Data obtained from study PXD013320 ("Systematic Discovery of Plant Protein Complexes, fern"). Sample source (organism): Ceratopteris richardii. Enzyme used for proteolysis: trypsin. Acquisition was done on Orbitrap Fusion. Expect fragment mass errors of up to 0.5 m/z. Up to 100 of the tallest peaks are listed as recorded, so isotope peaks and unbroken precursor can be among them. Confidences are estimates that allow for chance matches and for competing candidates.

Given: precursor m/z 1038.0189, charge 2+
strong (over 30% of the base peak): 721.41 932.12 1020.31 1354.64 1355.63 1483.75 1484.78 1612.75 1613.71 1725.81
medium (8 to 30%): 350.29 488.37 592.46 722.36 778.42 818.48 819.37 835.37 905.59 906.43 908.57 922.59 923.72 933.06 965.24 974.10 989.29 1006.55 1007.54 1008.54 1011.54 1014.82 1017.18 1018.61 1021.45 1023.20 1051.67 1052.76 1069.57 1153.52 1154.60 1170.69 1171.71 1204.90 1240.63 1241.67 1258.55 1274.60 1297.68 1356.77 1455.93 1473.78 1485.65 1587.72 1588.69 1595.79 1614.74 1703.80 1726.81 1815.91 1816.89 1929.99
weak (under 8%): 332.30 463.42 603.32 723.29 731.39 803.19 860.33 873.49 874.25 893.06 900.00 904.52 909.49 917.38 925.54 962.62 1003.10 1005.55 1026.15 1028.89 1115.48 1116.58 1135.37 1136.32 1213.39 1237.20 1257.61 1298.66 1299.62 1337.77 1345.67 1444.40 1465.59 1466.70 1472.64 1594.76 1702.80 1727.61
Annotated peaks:
y4	488.37
y5 +D	603.32
y7 +GA	731.39
y8 +S	818.48
y9 +S	905.59
y10 +T	1006.55
y11 +F	1153.52
y12 +S	1240.63
y13 +G	1297.68
y14 +G	1354.64
y15 +E	1483.75
y16 +E	1612.75
y17 +L	1725.81
y18 2+ +H	932.12
b3 +VLH	350.29
b4 +L	463.42
b5 +E	592.46
b6 +E	721.41
b7 +G	778.42
b8 +G	835.37
b9 +S	922.59
b10 +F	1069.57
b11 +T	1170.69
b12 +S	1257.61
b15 +SGA	1472.64
b16 +D	1587.72
b17 +D	1702.80
b18 +I	1815.91
b18 2+	908.57
b19 2+ +L	965.24
y14-NH3	1337.77
y15-NH3	1466.70
y16-H2O	1594.76
y16-NH3	1595.79
b3-H2O	332.30
b9-H2O	904.52
b6 13C	722.36
y8 13C	819.37
b11 13C	1171.71
y12 13C	1241.67
y13 13C	1298.66
y14 13C	1355.63
b16 13C	1588.69
y17 13C	1726.81
b18 13C	1816.89
Putative peptide: VLHLEEGGSFTSSGADDILK
Confidence: secure, 99%
Modifications: none
Calculated monoisotopic mass: 2074.0219 Da
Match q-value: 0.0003
Precursor neutral mass: 2074.023 Da